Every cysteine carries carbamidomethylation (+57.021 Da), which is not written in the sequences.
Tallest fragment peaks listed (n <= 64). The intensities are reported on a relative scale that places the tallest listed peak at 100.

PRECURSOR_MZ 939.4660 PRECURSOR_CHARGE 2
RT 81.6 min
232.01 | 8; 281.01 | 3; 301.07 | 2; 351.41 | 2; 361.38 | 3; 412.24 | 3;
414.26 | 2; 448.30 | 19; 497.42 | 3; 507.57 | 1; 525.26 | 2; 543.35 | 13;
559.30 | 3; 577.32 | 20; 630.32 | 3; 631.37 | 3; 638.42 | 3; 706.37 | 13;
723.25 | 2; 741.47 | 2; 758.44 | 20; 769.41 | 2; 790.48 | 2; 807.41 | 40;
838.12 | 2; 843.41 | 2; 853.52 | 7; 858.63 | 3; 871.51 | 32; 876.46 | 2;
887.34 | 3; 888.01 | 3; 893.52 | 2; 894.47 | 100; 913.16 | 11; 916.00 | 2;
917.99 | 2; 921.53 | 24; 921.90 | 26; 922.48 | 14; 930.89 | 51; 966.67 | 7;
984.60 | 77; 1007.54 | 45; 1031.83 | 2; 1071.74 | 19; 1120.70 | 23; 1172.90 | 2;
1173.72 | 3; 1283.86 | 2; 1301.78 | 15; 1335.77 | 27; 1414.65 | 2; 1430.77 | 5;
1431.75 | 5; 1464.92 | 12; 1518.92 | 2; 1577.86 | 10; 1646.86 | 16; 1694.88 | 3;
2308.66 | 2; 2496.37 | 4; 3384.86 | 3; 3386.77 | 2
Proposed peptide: GKDIESQLLSTEESEGR
Match probability: 0.99
Modified residues: none
Intensity explained: 80%
Cleavages seen: 13 of 16
Measured neutral mass: 1876.917 Da
Residues whose order the peaks leave open: G1-D3, G16-R17
Peak identities:
| m/z | ion |
|---|---|
| 894.47 | y8 |
| 984.60 | b9 |
| 930.89 | parent-H2O^2+ |
| 1007.54 | y9 |
| 807.41 | y7 |
| 871.51 | b8 |
| 1335.77 | y12 |
| 1120.70 | y10 |
| 577.32 | y5 |
| 758.44 | b7 |
| 1071.74 | b10 |
| 448.30 | y4 |
| 1646.86 | b15 |
| 1301.78 | b12 |
| 706.37 | y6 |
| 543.35 | b5 |
| 1464.92 | y13 |
| 1577.86 | y14 |
| 966.67 | b9-H2O |
| 853.52 | b8-H2O |
| 1431.75 | b13 isotope |
| 1430.77 | b13 |
| 559.30 | y5-H2O |
| 630.32 | b6 |
| 361.38 | y3 |
| 414.26 | b4 |
| 301.07 | b3 |
| 741.47 | b7-NH3 |
| 525.26 | b5-H2O |
| 876.46 | y8-H2O |
| 1283.86 | b12-H2O |
| 790.48 | y7-NH3 |

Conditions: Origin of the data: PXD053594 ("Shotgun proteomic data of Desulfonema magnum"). This one is from Desulfonema magnum str. Montpellier. Experimental condition: material: cells; medium: propionate; extract: whole-cell lysate, in-solution tryptic digest (shotgun). The enzyme used for digestion was trypsin. Note that the instrument was Bruker Daltonics amaZon series. Fragment m/z values are accurate only to about 0.5.